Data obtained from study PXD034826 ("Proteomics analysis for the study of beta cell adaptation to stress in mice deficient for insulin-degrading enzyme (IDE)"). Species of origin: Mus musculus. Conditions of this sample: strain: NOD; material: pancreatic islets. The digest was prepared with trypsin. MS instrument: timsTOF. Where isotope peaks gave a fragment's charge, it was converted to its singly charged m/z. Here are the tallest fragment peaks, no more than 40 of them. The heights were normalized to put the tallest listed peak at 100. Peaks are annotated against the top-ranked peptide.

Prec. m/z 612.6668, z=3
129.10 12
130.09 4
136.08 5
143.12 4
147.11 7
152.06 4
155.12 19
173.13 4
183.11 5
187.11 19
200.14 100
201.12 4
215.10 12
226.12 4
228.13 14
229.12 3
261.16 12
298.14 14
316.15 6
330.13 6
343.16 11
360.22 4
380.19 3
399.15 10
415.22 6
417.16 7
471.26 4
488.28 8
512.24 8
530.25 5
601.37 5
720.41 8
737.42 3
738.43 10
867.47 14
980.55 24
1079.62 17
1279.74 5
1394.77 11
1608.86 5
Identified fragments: 129.10 y1-H2O, 130.09 y1-NH3, 147.11 y1, 173.13 int(SL-CO), 183.11 int(SL-H2O), 187.11 int(DV-CO), 200.14 a2, 201.12 int(SL), 215.10 int(DV), 228.13 b2, 229.12 int(LD), 261.16 y2, 298.14 int(DSL-H2O), 316.15 int(DSL), 330.13 int(DVD), 343.16 b3, 360.22 y3, 380.19 int(IEH), 415.22 int(VDSL), 417.16 int(DVDS), 471.26 y4-NH3, 488.28 y4, 601.37 y5, 738.43 y6, 867.47 y7, 980.55 y8, 1079.62 y9, 1279.74 y11, 1394.77 y12, 1608.86 y14
Putative peptide: [+57.0215]-GLDVDSLVIEHIQVNK 70%
Precursor neutral mass: 1834.979 Da